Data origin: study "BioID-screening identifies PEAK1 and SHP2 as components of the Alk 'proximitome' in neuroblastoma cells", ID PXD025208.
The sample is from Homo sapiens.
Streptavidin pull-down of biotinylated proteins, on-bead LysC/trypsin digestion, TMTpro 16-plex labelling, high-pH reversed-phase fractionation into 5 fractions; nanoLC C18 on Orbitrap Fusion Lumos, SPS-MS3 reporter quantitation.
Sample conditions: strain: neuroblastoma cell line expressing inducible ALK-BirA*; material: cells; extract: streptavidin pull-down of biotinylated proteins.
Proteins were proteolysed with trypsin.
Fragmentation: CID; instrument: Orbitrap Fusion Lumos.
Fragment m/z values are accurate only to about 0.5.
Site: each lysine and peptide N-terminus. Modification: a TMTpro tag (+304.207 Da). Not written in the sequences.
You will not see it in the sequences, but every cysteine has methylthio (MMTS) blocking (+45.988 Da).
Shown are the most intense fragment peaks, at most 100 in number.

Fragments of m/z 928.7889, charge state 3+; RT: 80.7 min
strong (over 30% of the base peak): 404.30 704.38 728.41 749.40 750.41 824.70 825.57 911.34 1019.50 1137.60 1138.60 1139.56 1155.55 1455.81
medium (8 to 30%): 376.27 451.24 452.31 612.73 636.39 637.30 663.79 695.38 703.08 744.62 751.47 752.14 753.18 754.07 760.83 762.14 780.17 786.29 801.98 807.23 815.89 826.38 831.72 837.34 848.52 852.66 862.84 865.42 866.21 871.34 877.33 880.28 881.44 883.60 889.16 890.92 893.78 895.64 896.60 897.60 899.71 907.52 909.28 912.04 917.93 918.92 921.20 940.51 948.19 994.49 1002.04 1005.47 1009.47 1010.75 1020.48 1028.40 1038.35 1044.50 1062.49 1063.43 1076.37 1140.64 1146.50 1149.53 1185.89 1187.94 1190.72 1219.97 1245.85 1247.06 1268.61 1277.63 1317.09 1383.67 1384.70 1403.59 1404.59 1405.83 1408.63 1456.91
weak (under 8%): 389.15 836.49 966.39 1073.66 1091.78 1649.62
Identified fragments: y7 at 752.14 | y8 at 865.42 | y14 at 1403.59 | y16²⁺ at 824.70 | b1 at 404.30 | b3 at 636.39 | b4 at 749.40 | b6 at 1009.47 | b7 at 1137.60 | b14²⁺ at 911.34 | b17²⁺ at 1091.78 | b19²⁺ at 1155.55 | a1 at 376.27 | y7+i at 753.18
Rank 1: VMTIPYQPM[Oxidation]PASSPVICAGGQDR (fairly confident, 90%)
Modified residues: oxidation on M9; Formula: C113[13C]7H195N29[15N]2O36S4; Monoisotopic mass: 2783.3439 Da; Precursor mass error: +0.3 ppm; Backbone bonds with an ion: 11 of 22; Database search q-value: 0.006; From protein: Poly(rC)-binding protein 1 (PCBP1, Q15365); Location: 178-200; Neutral mass: 2783.345 Da; Order not shown by the fragments: M2-T3, P5-Y6, P8-M9, P10-P14, A18-G19, G20-R23